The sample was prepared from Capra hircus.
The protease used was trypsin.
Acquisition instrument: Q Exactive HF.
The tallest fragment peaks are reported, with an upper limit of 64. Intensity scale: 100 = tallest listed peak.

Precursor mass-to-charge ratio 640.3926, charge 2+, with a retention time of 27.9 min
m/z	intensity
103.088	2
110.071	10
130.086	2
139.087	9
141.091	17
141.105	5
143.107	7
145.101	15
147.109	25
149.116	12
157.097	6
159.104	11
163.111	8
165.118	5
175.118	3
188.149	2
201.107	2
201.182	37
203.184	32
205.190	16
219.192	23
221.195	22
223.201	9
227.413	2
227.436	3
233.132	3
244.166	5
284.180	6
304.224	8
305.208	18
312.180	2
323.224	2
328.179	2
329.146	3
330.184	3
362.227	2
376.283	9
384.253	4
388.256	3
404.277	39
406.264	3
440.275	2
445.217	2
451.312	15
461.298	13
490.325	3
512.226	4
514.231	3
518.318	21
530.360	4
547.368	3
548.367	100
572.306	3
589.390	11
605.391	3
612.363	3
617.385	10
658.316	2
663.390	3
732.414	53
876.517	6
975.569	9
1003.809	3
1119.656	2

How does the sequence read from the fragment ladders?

Since the precursor at m/z 640.3926 has charge 2+, its neutral mass is 1278.771 Da.

y ladder (C-terminus first), start = water + proton (19.018):
y1 451.312: +432.294 = K(+304.21)
y2 548.367: +97.055 = P
y3 663.390: +115.023 = D
What remains between the final y ion and the whole peptide (MH+)? 616.39 = a mass that would fit R + R, after taking off the terminal +304.21

Here is the b series, read from the N-terminus and starting from a proton (1.007):
b1 404.277: +403.270 = V with the terminal +304.21
b2 461.298: +57.021 = G
b3 518.318: +57.020 = G
b4 617.385: +99.067 = V
b5 732.414: +115.029 = D
Step from the last b ion to MH+ less water: 529.35 = a gap consistent with K(+304.21) + P

The match is [+304.2054]-VGGVDPK[+304.2054] (calculated mass 1278.776 Da).

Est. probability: 98%
Explained peaks:
451.312 y1 +K[+304.2054]
548.367 y2 +P
663.390 y3 +D
404.277 b1 +[+304.2054]-V
461.298 b2 +G
518.318 b3 +G
617.385 b4 +V
732.414 b5 +D
376.283 a1
490.325 a3
589.390 a4
157.097 GV internal
305.208 cleaved tag